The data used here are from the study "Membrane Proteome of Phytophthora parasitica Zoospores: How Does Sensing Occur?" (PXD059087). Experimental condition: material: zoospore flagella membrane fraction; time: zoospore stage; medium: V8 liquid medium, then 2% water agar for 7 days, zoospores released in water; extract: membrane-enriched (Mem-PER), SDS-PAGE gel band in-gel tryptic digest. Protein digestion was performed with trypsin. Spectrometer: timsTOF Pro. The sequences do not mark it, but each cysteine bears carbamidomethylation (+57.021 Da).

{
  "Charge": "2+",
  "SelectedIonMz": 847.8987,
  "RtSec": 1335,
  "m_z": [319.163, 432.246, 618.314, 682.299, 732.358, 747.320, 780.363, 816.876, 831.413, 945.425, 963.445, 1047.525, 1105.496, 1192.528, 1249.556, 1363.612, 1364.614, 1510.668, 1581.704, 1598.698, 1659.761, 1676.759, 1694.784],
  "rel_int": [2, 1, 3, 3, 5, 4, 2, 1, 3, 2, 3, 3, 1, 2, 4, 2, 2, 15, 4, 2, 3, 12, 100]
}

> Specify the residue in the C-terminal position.
Lysine, i.e. K.

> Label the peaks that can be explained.
319.163  y3 +N[Deamidated]GK
432.246  y4 +L
618.314  y6 +GE
732.358  y7 +N
831.413  y8 +V
1105.496  y10 +CN
1192.528  y11 +S
1249.556  y12 +G
1363.612  y13 +N
682.299  y13 2+
1510.668  y14 +F
1581.704  y15 +A
963.445  b9
747.320  y14-NH3 2+
945.425  b9-H2O
1694.784  p
1364.614  y13 isotope

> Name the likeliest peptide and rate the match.
LAFNGSCNVNGELN[Deamidated]GK - 0.95

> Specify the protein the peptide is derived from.
Cytochrome b561 domain-containing protein (L914_01778, W2P3W1), residues 188 to 203; it is shared, with other genes numbering 4.